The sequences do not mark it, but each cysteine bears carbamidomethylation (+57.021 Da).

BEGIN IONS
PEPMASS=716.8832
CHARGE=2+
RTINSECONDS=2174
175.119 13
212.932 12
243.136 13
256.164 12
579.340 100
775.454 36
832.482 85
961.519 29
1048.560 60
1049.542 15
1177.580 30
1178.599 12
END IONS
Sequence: AAIESEGPVPGLHR (0.99)
Molecular formula: C62H101N19O20
Share of listed intensity explained: 91%
Cleavages seen: 7 of 13
Organism: Brucella abortus
Precursor neutral mass: 1431.752 Da
Order not fixed by the main ion series: A1-I3, P8-V9, P10-H13
What each peak is:
| m/z | ion |
|---|---|
| 579.34 | y(5)+ |
| 832.48 | y(8)+ |
| 1048.56 | y(10)+ |
| 775.45 | y(7)+ |
| 1177.58 | y(11)+ |
| 961.52 | y(9)+ |
| 175.12 | y(1)+ |
| 243.14 | internal IE |
| 256.16 | b(3)+ |

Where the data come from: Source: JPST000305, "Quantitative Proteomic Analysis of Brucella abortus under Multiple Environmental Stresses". Taxon: Brucella abortus. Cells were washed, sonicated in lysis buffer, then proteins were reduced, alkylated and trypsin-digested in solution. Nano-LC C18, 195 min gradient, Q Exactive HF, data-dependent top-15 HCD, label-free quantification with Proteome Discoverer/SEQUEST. Conditions of this sample: strain: 104-M; material: cells. The peptides result from digestion with trypsin.